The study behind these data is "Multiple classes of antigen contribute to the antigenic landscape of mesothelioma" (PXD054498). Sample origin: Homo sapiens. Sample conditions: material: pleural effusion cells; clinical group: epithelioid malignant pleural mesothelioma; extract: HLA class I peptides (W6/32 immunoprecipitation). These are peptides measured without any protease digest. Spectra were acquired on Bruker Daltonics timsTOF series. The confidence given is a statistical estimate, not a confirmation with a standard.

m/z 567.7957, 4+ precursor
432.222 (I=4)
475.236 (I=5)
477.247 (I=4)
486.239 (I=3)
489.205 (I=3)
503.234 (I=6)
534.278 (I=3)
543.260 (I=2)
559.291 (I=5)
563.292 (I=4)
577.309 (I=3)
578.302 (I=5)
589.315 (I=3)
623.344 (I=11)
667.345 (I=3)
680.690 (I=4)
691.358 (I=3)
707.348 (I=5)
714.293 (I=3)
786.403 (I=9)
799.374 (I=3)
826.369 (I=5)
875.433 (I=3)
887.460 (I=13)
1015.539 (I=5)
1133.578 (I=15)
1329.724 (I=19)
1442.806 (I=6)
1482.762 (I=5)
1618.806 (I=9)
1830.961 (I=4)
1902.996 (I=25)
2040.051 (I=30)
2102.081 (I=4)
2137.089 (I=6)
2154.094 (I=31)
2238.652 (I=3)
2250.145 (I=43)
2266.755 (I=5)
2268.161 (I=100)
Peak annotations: 475.24 [a4], 477.25 [YGKQ internal], 503.23 [b4], 563.29 [parent-H2O++++], 589.32 [y13+++], 623.34 [y5], 680.69 [y15+++], 691.36 [b10++], 786.40 [y6], 826.37 [b6], 887.46 [y7], 1015.54 [y8], 1329.72 [y10], 1442.81 [y11], 1482.76 [b11], 1830.96 [b14], 1903.00 [y14], 2040.05 [y15], 2137.09 [y16-H2O], 2268.16 [parent]
First choice: LDHHWHLWKKTYGKQYK, firm
PTMs: none; Formula: C109H154N30O24; Theoretical neutral mass: 2267.1752 Da; Error: -9.5 ppm; Explained intensity: 63%; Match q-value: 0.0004; From protein: Cathepsin S (CTSS, P25774); Position in protein: 24-40; Taxon: Homo sapiens; Measured neutral mass: 2267.154 Da